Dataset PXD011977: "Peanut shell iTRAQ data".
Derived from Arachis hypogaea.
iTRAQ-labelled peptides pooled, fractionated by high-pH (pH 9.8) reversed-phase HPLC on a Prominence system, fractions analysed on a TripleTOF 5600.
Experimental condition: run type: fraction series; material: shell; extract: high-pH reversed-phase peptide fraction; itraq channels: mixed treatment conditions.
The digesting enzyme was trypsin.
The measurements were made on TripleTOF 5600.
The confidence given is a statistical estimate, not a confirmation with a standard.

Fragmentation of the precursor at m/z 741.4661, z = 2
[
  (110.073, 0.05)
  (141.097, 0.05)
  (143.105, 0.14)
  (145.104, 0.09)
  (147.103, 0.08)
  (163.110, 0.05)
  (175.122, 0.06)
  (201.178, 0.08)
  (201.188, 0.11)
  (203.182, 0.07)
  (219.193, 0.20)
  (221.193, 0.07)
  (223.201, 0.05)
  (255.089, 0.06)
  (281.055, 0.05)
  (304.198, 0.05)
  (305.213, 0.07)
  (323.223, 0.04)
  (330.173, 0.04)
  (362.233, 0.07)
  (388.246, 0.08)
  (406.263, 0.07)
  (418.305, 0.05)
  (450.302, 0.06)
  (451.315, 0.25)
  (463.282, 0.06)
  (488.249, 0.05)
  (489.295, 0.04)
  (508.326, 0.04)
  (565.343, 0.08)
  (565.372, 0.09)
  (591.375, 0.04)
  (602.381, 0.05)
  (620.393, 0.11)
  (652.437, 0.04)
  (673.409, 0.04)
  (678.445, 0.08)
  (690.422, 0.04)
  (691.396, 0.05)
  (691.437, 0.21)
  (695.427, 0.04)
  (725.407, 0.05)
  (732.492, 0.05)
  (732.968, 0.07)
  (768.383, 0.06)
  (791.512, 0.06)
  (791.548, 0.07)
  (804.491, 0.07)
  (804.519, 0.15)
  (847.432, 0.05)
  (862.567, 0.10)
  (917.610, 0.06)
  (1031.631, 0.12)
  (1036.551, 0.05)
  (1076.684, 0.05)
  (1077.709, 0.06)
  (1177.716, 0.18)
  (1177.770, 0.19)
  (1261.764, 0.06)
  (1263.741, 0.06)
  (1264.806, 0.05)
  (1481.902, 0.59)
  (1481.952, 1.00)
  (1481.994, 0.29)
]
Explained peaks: 1481.952 = parent | 451.315 = y_1 | 691.437 = b_4 | 804.519 = b_5 | 1031.631 = b_7 | 620.393 = b_3 | 862.567 = y_5 | 678.445 = y_3 | 305.213 = whole tag | 406.263 = b_1 | 732.968 = parent-NH3++ | 917.610 = b_6 | 1076.684 = y_7 | 602.381 = b_3-H2O | 489.295 = b_2-H2O | 673.409 = b_4-H2O
Ranking:
- (itraq8)-TTLAILNK(itraq8) [0.95]
Mods: an iTRAQ 8-plex tag on the N-terminus and an iTRAQ 8-plex tag on K8; Calculated monoisotopic mass: 1480.9438 Da; Error: -17.7 ppm; Neutral mass: 1480.918 Da